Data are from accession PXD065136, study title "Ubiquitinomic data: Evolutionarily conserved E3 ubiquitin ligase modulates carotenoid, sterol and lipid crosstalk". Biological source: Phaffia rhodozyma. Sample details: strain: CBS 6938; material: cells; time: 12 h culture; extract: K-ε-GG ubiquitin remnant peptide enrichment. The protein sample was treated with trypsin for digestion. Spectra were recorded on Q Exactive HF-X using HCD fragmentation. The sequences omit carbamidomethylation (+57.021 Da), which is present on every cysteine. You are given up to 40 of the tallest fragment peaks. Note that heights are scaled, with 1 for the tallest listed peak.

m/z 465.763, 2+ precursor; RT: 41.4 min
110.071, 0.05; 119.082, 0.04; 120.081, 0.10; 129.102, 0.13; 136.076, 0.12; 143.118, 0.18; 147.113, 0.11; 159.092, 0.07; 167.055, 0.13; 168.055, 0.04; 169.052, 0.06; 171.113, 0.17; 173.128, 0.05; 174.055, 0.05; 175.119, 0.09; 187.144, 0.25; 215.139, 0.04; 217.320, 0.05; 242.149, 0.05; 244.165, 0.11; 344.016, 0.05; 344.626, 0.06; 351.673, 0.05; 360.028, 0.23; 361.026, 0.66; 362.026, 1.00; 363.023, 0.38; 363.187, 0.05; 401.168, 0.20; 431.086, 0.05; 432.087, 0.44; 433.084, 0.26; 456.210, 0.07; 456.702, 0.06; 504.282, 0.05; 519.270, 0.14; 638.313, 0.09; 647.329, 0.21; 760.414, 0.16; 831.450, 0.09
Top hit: VAIQCLAR (99%)
Calculated mass: 929.5117 Da; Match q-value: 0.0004; Protein: Karyopherin (Importin) beta 3 (A0A0F7SZ58); Residues: 321-328; Measured neutral mass: 929.511 Da
Explained peaks: a2 143.12; b2 171.11; y1 175.12; y4 519.27; y5 647.33; y6 760.41; y7 831.45